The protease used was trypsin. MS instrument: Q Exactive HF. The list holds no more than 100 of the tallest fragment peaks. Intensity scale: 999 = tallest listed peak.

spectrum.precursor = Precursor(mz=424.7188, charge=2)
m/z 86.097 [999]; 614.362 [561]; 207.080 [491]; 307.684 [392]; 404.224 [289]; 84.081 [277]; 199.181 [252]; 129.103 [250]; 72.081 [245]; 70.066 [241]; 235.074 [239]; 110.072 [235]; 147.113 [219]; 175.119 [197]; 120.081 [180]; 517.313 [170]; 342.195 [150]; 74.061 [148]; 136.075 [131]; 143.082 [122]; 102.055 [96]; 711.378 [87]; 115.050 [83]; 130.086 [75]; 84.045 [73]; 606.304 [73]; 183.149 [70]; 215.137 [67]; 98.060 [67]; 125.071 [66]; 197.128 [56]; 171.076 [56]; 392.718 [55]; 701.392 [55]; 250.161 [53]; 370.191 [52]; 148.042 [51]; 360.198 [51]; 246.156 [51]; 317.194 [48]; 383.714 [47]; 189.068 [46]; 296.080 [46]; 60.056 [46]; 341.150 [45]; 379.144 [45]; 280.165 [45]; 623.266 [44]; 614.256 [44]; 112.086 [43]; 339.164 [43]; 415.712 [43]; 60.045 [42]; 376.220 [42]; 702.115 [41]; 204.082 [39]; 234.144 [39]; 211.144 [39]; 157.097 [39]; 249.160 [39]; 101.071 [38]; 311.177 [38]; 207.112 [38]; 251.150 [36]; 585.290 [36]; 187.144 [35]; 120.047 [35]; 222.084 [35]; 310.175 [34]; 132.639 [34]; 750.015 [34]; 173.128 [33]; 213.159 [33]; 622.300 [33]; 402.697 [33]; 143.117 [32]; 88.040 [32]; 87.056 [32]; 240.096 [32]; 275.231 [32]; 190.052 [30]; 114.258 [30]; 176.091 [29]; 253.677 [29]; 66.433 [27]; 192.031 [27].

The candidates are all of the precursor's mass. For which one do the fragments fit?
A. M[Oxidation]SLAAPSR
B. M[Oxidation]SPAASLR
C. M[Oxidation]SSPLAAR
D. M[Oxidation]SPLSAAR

The peptide is M[Oxidation]SPLSAAR (D).

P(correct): 99%
Peak identities:
60.045	imm(S)
70.066	imm(P)
86.097	imm(L/I)
112.086	imm(R-NH3)
120.047	a1
143.082	AA internal
171.076	b2-CH4SO
175.119	y1
183.149	PL-CO internal
207.080	a2
211.144	PL internal
235.074	b2
246.156	y2
307.684	y6++
317.194	y3
342.195	y7-H2O++
392.718	precursor-CH4SO++
404.224	y4
415.712	precursor-H2O++
517.313	y5
614.362	y6
701.392	y7